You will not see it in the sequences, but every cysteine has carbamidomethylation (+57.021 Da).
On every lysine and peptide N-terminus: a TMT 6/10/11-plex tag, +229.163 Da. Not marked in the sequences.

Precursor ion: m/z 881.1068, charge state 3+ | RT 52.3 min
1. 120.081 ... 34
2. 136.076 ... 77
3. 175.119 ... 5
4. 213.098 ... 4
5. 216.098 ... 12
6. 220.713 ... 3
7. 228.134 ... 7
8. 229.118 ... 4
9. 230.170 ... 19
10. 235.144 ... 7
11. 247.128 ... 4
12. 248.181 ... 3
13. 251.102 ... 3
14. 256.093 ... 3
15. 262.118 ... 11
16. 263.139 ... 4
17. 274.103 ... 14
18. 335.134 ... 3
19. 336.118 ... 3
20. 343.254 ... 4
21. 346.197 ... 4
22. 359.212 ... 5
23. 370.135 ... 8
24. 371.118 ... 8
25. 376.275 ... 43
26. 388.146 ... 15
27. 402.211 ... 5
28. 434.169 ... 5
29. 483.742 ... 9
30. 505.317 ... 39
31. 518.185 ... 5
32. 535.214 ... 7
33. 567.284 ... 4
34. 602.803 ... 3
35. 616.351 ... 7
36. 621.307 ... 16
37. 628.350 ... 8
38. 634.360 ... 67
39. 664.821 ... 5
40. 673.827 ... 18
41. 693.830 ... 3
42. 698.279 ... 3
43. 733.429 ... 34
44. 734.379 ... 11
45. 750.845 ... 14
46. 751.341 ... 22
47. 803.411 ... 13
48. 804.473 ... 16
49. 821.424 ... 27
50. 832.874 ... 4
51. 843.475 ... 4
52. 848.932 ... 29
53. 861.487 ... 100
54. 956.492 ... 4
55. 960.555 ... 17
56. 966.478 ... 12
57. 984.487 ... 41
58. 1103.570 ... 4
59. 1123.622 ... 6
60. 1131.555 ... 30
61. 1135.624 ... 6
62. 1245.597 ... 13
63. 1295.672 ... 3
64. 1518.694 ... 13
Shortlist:
1. EFDLSYFNTGDYVGAVEEK [almost certain]
Mods: only the fixed ones; Molecular formula: C115[13C]8H179N23[15N]2O39; Calculated monoisotopic mass: 2640.3001 Da; Intensity explained: 77%; Bonds covered: 15 of 18; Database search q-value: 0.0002; From protein: Alpha-1,4 glucan phosphorylase (DQK91_00720, A0A6P1ZKK9); Location: 265-283; Order taken from the database: F2-D3, L4-S5, G10-D11
Ion assignments:
1. 120.081 ... 34 [imm(F)]
2. 136.076 ... 77 [imm(Y)]
3. 175.119 ... 5 [?]
4. 213.098 ... 4 [?]
5. 216.098 ... 12 [int NT]
6. 220.713 ... 3 [?]
7. 228.134 ... 7 [int VGA]
8. 229.118 ... 4 [int DL]
9. 230.170 ... 19 [intact tag]
10. 235.144 ... 7 [int YV-CO]
11. 247.128 ... 4 [?]
12. 248.181 ... 3 [?]
13. 251.102 ... 3 [int SY]
14. 256.093 ... 3 [int TGD-H2O]
15. 262.118 ... 11 [int FN]
16. 263.139 ... 4 [int YV]
17. 274.103 ... 14 [int TGD]
18. 335.134 ... 3 [?]
19. 336.118 ... 3 [int GDY]
20. 343.254 ... 4 [?]
21. 346.197 ... 4 [?]
22. 359.212 ... 5 [b_1]
23. 370.135 ... 8 [?]
24. 371.118 ... 8 [?]
25. 376.275 ... 43 [y_1]
26. 388.146 ... 15 [int NTGD]
27. 402.211 ... 5 [?]
28. 434.169 ... 5 [?]
29. 483.742 ... 9 [?]
30. 505.317 ... 39 [y_2]
31. 518.185 ... 5 [?]
32. 535.214 ... 7 [?]
33. 567.284 ... 4 [?]
34. 602.803 ... 3 [?]
35. 616.351 ... 7 [y_3-H2O]
36. 621.307 ... 16 [b_3]
37. 628.350 ... 8 [?]
38. 634.360 ... 67 [y_3]
39. 664.821 ... 5 [?]
40. 673.827 ... 18 [?]
41. 693.830 ... 3 [?]
42. 698.279 ... 3 [?]
43. 733.429 ... 34 [y_4]
44. 734.379 ... 11 [?]
45. 750.845 ... 14 [?]
46. 751.341 ... 22 [?]
47. 803.411 ... 13 [b_5-H2O]
48. 804.473 ... 16 [y_5]
49. 821.424 ... 27 [b_5]
50. 832.874 ... 4 [?]
51. 843.475 ... 4 [y_6-H2O]
52. 848.932 ... 29 [?]
53. 861.487 ... 100 [y_6]
54. 956.492 ... 4 [a_6]
55. 960.555 ... 17 [y_7]
56. 966.478 ... 12 [b_6-H2O]
57. 984.487 ... 41 [b_6]
58. 1103.570 ... 4 [?]
59. 1123.622 ... 6 [y_8]
60. 1131.555 ... 30 [b_7]
61. 1135.624 ... 6 [?]
62. 1245.597 ... 13 [b_8]
63. 1295.672 ... 3 [y_10]
64. 1518.694 ... 13 [b_11]

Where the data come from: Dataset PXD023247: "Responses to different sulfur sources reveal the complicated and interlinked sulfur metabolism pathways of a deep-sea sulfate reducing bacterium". Species sampled: Oceanidesulfovibrio marinus. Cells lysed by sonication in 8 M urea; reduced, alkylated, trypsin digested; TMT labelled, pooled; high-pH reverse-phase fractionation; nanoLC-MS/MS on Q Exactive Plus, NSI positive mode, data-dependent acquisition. Experimental condition: run type: fraction series; strain: CS1; material: cells. Protease used: trypsin. The fragmentation method was HCD, and the measurements were made on Q Exactive Plus.